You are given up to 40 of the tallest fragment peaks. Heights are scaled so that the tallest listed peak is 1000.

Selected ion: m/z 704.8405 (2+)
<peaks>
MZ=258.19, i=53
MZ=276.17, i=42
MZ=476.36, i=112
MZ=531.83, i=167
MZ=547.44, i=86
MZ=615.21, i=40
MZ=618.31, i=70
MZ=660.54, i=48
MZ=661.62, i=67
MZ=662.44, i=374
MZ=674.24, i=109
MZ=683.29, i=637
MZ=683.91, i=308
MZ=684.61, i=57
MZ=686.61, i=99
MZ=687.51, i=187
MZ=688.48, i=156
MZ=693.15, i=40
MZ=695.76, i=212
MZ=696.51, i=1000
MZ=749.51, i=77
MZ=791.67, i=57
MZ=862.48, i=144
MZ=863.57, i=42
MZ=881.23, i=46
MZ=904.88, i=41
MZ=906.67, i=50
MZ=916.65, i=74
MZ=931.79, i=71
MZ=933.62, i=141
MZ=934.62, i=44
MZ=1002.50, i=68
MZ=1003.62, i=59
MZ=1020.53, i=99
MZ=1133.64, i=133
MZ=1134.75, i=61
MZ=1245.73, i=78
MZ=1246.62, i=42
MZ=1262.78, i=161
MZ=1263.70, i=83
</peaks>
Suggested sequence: [+43.0058]-STDRDMIASLEK
Confidence: medium, 80%
Alternatives: something else (very low, 20%)
Observed mass: 1407.666 Da
Annotated peaks:
m/z 258.19: y2-H2O
m/z 276.17: y2
m/z 476.36: y4
m/z 531.83: y9^2
m/z 547.44: y5
m/z 618.31: b5
m/z 660.54: y6
m/z 695.76: p-H2O^2
m/z 749.51: b6
m/z 791.67: y7
m/z 862.48: b7
m/z 863.57: b7+i
m/z 906.67: y8
m/z 933.62: b8
m/z 934.62: b8+i
m/z 1002.50: b9-H2O
m/z 1020.53: b9
m/z 1133.64: b10
m/z 1134.75: b10+i
m/z 1245.73: b11-NH3
m/z 1246.62: b11-NH3+i
m/z 1262.78: b11
m/z 1263.70: b11+i

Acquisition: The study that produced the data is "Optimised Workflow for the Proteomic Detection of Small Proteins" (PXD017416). Taxonomy: Bacillus subtilis subsp. subtilis str. 168. Cells sonicated; optional small-protein enrichment on 8.5 nm pore styrene-divinylbenzene resin; TCEP/iodoacetamide; digestion with trypsin, Lys-C or Arg-C (RapiGest in main experiment); C18 tips; nanoLC C18 20 cm; top20 CID on Orbitrap Elite or top10 HCD on Q Exactive. Conditions of this sample: strain: 168 trp+; material: cells; extract: Lys-C digest; method: LTQ Orbitrap Elite, CID. The protease used was trypsin. MS/MS fragmentation: CID. Expect fragment mass errors of up to 0.5 m/z.